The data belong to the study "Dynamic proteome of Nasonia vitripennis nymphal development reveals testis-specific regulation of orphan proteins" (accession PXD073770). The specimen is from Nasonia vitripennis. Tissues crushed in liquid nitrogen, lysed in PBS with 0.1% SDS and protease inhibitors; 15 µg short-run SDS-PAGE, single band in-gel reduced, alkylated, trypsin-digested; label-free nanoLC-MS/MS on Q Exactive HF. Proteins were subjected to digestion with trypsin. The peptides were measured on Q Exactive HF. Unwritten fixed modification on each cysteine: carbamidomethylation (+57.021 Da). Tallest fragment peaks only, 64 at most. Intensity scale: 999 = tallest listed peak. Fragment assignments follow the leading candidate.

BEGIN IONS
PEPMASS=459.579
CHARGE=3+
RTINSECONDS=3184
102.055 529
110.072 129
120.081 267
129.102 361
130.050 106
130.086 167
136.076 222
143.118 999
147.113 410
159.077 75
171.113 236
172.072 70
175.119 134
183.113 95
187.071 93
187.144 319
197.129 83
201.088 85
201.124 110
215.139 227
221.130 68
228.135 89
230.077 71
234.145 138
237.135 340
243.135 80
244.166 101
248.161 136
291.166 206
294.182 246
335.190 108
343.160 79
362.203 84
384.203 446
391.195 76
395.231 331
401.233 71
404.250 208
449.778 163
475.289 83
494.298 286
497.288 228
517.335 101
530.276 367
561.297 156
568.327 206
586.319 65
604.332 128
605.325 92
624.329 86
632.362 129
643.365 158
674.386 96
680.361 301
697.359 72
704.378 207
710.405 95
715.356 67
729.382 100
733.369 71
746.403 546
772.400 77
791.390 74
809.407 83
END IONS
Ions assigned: 147.113: y1+; 294.182: y2+; 395.231: y3+; 494.298: y4+; 680.361: y6+; 809.407: y7+; 237.135: b2+; 384.203: b3+; 497.288: b4+; 568.327: b5+; 129.102: y1-H2O+; 130.086: y1-NH3+; 605.325: y5-H2O+; 791.390: y7-H2O+; 102.055: imm. E; 110.072: imm. H; 120.081: imm. F
ID: VHFIAEGEVTFK
Conf.: 0.99
PTMs: none
Molecular formula: C65H97N15O18
Calculated mass: 1375.7136 Da
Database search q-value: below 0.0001
Source protein: Heat shock protein 83 (100114164, A0A7M7G1R4)
Residues: 378-389
Organism: Nasonia vitripennis
Measured neutral mass: 1375.715 Da
Stretches of unproven order: V1-H2, G7-E8
Likely also present: GLNDILGSK [z=2] - 171.113: b2+; 234.145: y2+; 291.166: y3+; 404.250: y4+; 517.335: y5+; 632.362: y6+; 746.403: y7+